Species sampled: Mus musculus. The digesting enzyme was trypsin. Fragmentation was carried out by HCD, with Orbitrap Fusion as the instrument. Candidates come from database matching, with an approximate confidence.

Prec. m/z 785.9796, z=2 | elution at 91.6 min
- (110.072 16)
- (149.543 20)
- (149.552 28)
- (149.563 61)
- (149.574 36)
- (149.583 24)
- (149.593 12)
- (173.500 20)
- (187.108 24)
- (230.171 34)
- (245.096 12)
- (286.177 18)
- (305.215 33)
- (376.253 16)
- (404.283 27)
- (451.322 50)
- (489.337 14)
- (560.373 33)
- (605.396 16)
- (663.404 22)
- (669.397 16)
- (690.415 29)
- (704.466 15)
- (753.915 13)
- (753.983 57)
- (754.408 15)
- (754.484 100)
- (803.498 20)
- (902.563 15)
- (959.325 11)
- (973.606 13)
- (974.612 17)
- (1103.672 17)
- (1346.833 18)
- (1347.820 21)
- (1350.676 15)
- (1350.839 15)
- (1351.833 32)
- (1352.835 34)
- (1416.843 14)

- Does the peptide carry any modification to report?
  Yes, the following: a TMTpro tag on the N-terminus, oxidation on M8 and a TMTpro tag on K9.

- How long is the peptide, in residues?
  9 residues in total.

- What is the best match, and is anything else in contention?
  (+304.21)-VTGQIVAM(+15.99)K(+304.21) (confidence 0.99)

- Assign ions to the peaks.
  tag ion = 305.215, b1 = 404.283, y1 = 451.322, y3-CH4SO = 605.396, y3 = 669.397, b4 = 690.415, y4-CH4SO = 704.466, parent-CH4SO^2 = 753.983, parent-CH4SO^2 13C = 754.484, b5 = 803.498, b6 = 902.563, b7 = 973.606, y8-CH4SO = 1103.672

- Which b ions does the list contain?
  b1, b4, b5, b6 and b7.

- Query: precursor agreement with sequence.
  Taking 785.9777 as the calculated m/z, the error equals +2.4 ppm.

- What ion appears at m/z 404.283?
  m/z 404.283 is assigned as b1, that is, the first residue (V), charge 1+.